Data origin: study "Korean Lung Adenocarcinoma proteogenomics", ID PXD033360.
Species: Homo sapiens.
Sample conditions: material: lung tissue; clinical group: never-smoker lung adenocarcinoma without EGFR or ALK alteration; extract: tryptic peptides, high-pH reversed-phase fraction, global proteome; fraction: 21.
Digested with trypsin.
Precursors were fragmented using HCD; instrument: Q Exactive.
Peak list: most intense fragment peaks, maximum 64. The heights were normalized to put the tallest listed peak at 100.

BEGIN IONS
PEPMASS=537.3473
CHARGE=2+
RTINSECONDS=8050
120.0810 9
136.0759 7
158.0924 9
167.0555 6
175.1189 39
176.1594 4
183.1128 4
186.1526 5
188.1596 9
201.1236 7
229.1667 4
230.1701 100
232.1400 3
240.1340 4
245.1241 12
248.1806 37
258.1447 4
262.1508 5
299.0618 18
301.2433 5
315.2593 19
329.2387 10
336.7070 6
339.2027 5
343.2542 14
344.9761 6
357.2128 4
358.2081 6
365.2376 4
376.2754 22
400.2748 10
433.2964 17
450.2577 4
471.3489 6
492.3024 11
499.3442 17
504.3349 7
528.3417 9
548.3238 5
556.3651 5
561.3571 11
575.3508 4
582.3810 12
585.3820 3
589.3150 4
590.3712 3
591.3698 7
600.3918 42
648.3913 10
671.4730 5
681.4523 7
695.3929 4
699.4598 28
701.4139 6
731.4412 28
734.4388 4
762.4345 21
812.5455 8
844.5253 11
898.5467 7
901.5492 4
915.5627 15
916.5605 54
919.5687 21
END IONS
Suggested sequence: (tmt)-IGVTVLSR, medium, 75% or (tmt)-LGVTVLSR, very low, 25%
Annotated peaks, assuming the first: {"158.0924": "y1-NH3", "175.1189": "y1", "230.1701": "intact tag", "240.1340": "internal GVT-H2O", "245.1241": "y2-NH3", "258.1447": "internal GVT", "262.1508": "y2", "315.2593": "a1", "343.2542": "b1", "357.2128": "internal GVTV", "358.2081": "y3-NH3", "400.2748": "b2", "471.3489": "a3", "499.3442": "b3", "528.3417": "precursor-H2O++", "575.3508": "y5", "582.3810": "b4-H2O", "600.3918": "b4", "681.4523": "b5-H2O", "699.4598": "b5", "731.4412": "y7", "812.5455": "b6"}